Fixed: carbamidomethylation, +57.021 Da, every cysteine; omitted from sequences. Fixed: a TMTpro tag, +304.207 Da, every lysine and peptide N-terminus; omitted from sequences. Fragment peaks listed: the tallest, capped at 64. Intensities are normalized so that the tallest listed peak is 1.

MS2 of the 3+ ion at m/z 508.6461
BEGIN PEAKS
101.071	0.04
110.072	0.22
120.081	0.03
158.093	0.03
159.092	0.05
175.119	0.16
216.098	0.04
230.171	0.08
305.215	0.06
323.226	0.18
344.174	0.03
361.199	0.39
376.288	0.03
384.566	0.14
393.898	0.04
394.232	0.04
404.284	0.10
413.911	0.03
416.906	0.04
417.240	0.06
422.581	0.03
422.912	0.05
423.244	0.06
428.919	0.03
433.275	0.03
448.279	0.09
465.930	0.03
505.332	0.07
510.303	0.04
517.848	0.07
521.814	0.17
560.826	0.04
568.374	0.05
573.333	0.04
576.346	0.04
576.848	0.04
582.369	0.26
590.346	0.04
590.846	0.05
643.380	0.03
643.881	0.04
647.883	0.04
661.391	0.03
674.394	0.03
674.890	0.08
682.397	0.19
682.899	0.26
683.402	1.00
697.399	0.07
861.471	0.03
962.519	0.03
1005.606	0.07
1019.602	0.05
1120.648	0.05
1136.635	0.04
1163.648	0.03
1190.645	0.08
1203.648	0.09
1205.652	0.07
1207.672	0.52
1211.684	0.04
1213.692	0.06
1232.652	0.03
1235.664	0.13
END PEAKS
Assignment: VTPKEWR
Assignment confidence: high
PTMs: only the fixed ones
Chemical formula: C58[13C]14H116N14[15N]4O17
Calculated monoisotopic mass: 1522.9117 Da
Explained intensity: 23%
Bond coverage: 5 of 6
Taxon: Mus musculus
Neutral mass: 1522.916 Da
Order not fixed by the main ion series: P3-K4
Peaks accounted for:
BEGIN PEAKS
101.071	0.04 (none)
110.072	0.22 (none)
120.081	0.03 (none)
158.093	0.03 (y1-17)
159.092	0.05 (immonium W)
175.119	0.16 (y1)
216.098	0.04 (none)
230.171	0.08 (none)
305.215	0.06 (cleaved tag)
323.226	0.18 (none)
344.174	0.03 (y2-17)
361.199	0.39 (y2)
376.288	0.03 (a1)
384.566	0.14 (none)
393.898	0.04 (none)
394.232	0.04 (none)
404.284	0.10 (b1)
413.911	0.03 (none)
416.906	0.04 (none)
417.240	0.06 (none)
422.581	0.03 (none)
422.912	0.05 (none)
423.244	0.06 (none)
428.919	0.03 (none)
433.275	0.03 (none)
448.279	0.09 (none)
465.930	0.03 (none)
505.332	0.07 (b2)
510.303	0.04 (y5(2+))
517.848	0.07 (b4(2+))
521.814	0.17 (none)
560.826	0.04 (y6(2+))
568.374	0.05 (none)
573.333	0.04 (none)
576.346	0.04 (none)
576.848	0.04 (none)
582.369	0.26 (b5(2+))
590.346	0.04 (none)
590.846	0.05 (none)
643.380	0.03 (none)
643.881	0.04 (none)
647.883	0.04 (none)
661.391	0.03 (none)
674.394	0.03 (none)
674.890	0.08 (none)
682.397	0.19 (none)
682.899	0.26 (none)
683.402	1.00 (none)
697.399	0.07 (none)
861.471	0.03 (none)
962.519	0.03 (none)
1005.606	0.07 (none)
1019.602	0.05 (y5)
1120.648	0.05 (y6)
1136.635	0.04 (none)
1163.648	0.03 (none)
1190.645	0.08 (none)
1203.648	0.09 (none)
1205.652	0.07 (none)
1207.672	0.52 (none)
1211.684	0.04 (none)
1213.692	0.06 (none)
1232.652	0.03 (none)
1235.664	0.13 (none)
END PEAKS

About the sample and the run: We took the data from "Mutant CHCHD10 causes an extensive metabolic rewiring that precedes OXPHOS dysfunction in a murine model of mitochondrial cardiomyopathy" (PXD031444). In terms of species, the sample is from Mus musculus. Sample details: material: heart. The peptides result from digestion with trypsin. For these measurements the instrument was Orbitrap Fusion Lumos and fragmentation was done by HCD.